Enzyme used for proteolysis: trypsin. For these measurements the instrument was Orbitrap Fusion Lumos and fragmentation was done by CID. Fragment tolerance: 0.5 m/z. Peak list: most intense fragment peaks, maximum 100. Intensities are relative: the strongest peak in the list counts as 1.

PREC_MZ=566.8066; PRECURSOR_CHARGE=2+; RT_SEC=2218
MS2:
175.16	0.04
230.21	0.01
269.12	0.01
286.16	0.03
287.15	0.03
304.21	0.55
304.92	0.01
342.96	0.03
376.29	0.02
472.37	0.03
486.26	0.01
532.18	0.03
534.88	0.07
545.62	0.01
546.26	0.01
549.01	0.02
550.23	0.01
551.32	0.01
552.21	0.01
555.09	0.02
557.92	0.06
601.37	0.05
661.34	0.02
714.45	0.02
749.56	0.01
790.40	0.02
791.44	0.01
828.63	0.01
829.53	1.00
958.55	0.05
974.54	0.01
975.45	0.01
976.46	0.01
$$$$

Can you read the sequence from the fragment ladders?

From precursor m/z 566.8066 and charge 2+, the neutral mass comes to 1131.599 Da.

Stepping through the y ions from the C-terminus, beginning from water plus a proton (19.018):
y1 175.16: +156.14 = R
y2 304.21: +129.05 = E
y4 532.18: +227.97 = a gap that could be D + L/I, or E + V, or M + P, or N + N
y6 790.40: +258.22 = a gap consistent with E + E
From the last y ion to the intact peptide (MH+): 342.21 = L/I with the terminal +229.16

b series from the N-terminal end, starting value H+ (1.007):
b2 472.37: +471.36 = a gap that could be E + L/I, or N + Q, after taking off the terminal +229.16
b3 601.37: +129.00 = E
b4 714.45: +113.08 = L/I
b5 829.53: +115.08 = D
b6 958.55: +129.02 = E
Interval from the last b ion to the full peptide (MH+ less H2O): 156.05 = R

b 472.37 plus y 790.40 differs from the neutral mass plus two protons by 129.16 = E

The match is the peptide (+229.16)-IEELDER. Its calculated mass is 1131.597 Da. The ladders do not distinguish L from I.

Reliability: 0.99
Assignments:
* 175.16 = y1
* 304.21 = y2
* 532.18 = y4
* 790.40 = y6
* 472.37 = b2
* 601.37 = b3
* 714.45 = b4
* 829.53 = b5
* 958.55 = b6
* 286.16 = y2-H2O
* 287.15 = y2-NH3
* 557.92 = prec-H2O++
* 791.44 = y6 iso1